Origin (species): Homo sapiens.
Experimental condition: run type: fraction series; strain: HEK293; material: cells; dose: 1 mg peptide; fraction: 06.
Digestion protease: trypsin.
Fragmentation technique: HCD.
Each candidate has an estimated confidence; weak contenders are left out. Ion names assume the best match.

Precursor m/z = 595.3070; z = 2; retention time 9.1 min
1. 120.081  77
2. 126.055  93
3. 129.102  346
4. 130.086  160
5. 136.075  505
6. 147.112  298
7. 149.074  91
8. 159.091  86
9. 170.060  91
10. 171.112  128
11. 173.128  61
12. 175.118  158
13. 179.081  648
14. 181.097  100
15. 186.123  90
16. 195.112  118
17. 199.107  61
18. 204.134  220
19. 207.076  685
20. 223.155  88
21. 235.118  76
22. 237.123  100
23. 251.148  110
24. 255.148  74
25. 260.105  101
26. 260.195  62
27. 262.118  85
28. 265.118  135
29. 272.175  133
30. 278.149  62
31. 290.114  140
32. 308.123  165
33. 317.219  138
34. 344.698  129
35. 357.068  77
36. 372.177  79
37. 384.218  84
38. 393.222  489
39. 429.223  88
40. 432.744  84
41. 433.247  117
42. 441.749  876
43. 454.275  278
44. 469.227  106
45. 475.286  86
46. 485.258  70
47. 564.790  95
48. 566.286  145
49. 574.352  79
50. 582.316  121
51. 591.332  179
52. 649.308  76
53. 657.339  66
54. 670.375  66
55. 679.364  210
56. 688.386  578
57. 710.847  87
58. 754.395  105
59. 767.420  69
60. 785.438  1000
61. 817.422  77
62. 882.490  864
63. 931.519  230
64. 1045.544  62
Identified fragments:
- y1-H2O, 129.102
- y1-NH3, 130.086
- imm. Y, 136.075
- y1, 147.112
- int IG, 171.112
- a1, 179.081
- int TP-H2O, 181.097
- y2-H2O, 186.123
- int PP, 195.112
- int TP, 199.107
- y2, 204.134
- b1, 207.076
- int HI-CO, 223.155
- int PH, 235.118
- int HI, 251.148
- b2-H2O, 290.114
- b2, 308.123
- y3, 317.219
- y6++, 344.698
- int PHH, 372.177
- y7++, 393.222
- int PPPH, 429.223
- y8++, 441.749
- y4, 454.275
- int PPHH, 469.227
- int PHHI, 485.258
- int PPPHH, 566.286
- int PPHHI, 582.316
- y5, 591.332
- int PPPHHI, 679.364
- y6, 688.386
- y7, 785.438
- y8, 882.490
Top hit: [Carbamyl]-YTPPPHHIGK (prob. 99%)
Protein: NADH dehydrogenase [ubiquinone] iron-sulfur protein 5 (NDUFS5, O43920)
Organism: Homo sapiens
Precursor neutral mass: 1188.599 Da
Order not fixed by the main ion series: none